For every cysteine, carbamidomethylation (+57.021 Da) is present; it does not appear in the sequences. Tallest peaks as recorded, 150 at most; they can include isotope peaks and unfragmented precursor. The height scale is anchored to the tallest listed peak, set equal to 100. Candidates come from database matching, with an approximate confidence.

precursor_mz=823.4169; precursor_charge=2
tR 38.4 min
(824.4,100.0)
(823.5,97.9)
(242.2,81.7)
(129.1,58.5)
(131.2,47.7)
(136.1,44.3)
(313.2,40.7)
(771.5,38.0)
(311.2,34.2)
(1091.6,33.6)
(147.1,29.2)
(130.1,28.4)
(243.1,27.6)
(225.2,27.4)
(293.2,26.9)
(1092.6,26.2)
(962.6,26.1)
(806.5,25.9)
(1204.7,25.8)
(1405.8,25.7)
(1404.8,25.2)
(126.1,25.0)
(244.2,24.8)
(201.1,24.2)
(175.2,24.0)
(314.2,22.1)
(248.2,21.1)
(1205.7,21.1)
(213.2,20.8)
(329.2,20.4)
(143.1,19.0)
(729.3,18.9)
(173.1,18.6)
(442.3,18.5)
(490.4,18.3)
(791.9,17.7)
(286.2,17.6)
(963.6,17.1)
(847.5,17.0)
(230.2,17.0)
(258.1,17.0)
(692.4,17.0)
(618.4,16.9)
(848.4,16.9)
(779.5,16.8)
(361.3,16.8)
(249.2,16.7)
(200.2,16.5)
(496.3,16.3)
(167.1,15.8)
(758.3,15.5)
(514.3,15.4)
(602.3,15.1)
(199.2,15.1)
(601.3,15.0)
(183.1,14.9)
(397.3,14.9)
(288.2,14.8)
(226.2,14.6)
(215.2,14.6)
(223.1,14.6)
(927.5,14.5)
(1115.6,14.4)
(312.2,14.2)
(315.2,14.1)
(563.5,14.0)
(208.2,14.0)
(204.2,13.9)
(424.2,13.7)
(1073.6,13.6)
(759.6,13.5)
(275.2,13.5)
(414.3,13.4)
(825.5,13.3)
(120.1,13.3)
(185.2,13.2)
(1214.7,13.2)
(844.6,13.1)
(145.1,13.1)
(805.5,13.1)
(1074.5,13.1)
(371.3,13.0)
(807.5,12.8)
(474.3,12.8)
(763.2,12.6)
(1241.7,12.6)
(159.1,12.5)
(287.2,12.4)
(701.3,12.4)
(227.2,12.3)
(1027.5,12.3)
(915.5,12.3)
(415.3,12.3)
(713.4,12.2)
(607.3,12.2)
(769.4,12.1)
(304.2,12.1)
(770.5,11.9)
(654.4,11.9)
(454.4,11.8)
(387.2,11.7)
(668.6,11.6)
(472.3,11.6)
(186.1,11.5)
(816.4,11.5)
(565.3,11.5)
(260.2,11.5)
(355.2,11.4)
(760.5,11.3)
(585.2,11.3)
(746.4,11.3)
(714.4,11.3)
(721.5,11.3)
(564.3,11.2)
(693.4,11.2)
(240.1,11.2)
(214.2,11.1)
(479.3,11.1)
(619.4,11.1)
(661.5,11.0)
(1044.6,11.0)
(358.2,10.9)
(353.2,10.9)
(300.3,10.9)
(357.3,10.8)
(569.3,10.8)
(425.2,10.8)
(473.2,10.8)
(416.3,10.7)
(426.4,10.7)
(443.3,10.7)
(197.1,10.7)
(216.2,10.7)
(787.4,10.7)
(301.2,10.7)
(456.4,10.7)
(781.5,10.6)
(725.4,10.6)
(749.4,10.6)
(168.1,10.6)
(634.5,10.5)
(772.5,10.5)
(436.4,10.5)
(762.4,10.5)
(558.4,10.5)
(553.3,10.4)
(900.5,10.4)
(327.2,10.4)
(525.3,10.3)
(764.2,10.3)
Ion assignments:
* 129.1 = y1-H2O
* 147.1 = y1
* 225.2 = b2-NH3
* 230.2 = y2-H2O
* 242.2 = b2
* 248.2 = y2
* 313.2 = b3
* 361.3 = y3
* 414.3 = a4
* 424.2 = b4-H2O or y7++
* 442.3 = b4
* 472.3 = y4-H2O
* 490.4 = y4
* 618.4 = y5
* 746.4 = y6
* 781.5 = b7-H2O
* 847.5 = y7
* 900.5 = b8
* 962.6 = y8
* 963.6 = y8 isotope
* 1073.6 = y9-H2O
* 1091.6 = y9
* 1092.6 = y9 isotope
* 1204.7 = y10
* 1205.7 = y10 isotope
* 1404.8 = y12
* 1405.8 = y12 isotope
Peptide candidates:
1) LQAELEDTQQELTK [almost certain, 99%]
Mods: none; Calculated monoisotopic mass: 1644.8206 Da; Precursor error: -0.8 ppm; Explained intensity: 25%; Cleavages seen: 12 of 13; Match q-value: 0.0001; Protein's organism: Exaiptasia diaphana; Neutral mass: 1644.819 Da; Order not fixed by the main ion series: L1-Q2

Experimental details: Sample origin: Exaiptasia diaphana. Protein digestion was performed with trypsin. The instrument was Orbitrap Fusion Lumos, and the fragmentation method was HCD. Expect fragment mass errors of up to 0.5 m/z.